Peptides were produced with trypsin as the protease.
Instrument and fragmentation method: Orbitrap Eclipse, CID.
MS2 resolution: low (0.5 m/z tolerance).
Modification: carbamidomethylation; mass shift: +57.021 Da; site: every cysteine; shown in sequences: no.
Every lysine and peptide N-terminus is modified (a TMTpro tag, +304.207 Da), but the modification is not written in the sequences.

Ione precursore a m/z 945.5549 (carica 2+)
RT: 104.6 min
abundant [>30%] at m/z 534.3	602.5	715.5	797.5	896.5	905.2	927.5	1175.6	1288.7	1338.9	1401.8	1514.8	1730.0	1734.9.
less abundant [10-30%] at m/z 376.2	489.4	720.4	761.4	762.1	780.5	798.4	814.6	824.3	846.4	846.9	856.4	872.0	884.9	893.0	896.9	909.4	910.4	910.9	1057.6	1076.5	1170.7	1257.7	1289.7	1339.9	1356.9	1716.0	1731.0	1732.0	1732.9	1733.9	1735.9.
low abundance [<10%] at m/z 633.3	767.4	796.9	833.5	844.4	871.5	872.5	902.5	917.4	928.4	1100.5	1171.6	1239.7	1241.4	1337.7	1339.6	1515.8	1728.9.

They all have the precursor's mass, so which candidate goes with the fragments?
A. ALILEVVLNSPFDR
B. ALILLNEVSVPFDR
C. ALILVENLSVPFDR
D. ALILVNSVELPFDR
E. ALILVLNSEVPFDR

C - ALILVENLSVPFDR.

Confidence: near certain, 99%
Explained peaks:
376.2	b1
489.4	b2
534.3	y4
602.5	b3
633.3	y5
715.5	b4
720.4	y6
814.6	b5
833.5	y7
1057.6	b7
1076.5	y9
1170.7	b8
1171.6	b8 isotope
1175.6	y10
1239.7	b9-H2O
1257.7	b9
1288.7	y11
1289.7	y11 isotope
1338.9	b10-H2O
1356.9	b10
1401.8	y12
1514.8	y13
1515.8	y13 isotope
1716.0	b13